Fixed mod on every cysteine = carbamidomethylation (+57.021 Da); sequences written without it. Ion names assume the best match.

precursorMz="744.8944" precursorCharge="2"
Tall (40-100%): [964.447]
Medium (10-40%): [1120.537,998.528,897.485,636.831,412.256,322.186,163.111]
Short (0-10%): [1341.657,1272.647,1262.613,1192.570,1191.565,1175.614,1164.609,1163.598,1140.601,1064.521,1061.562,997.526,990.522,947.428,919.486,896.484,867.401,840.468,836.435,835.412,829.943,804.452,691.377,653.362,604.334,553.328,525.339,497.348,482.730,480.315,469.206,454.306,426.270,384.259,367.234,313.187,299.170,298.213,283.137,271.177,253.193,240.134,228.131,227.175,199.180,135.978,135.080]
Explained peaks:
199.180: a2
227.175: b2
298.213: b3
299.170: int. AAGV
313.187: int. IAAG
322.186: y2
426.270: b5
482.730: y10 2+
497.348: a6
525.339: b6
867.401: y9
947.428: y10-NH3
964.447: y10
1120.537: y12
1191.565: y13
1192.570: y13 M+1
1262.613: y14
Matches: {"LIAAGVPGAGASSDFR": 0.90}
Modifications: none
Formula: C65H105N19O21
Matched intensity: 48%
Bonds covered: 7 of 15
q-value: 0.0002
From protein: FtsX-like permease family protein (FEAC_14960, A0A0D8FUV1)
Protein positions: 168-183
Protein's organism: Ferrimicrobium acidiphilum
Precursor neutral mass: 1487.774 Da
Specificity: one end was not made by the enzyme

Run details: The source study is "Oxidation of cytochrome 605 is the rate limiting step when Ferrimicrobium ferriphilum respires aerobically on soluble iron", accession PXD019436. Taxonomy: Ferrimicrobium acidiphilum DSM 19497. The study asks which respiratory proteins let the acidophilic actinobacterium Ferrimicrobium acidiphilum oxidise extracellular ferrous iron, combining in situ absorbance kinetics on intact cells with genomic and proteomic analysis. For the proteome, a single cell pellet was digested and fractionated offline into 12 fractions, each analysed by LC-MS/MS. Experimental condition: strain: DSM 19497; material: cells. Digestion was done with trypsin. The peptide ions were fragmented by HCD; the mass spectrometer was Orbitrap Fusion.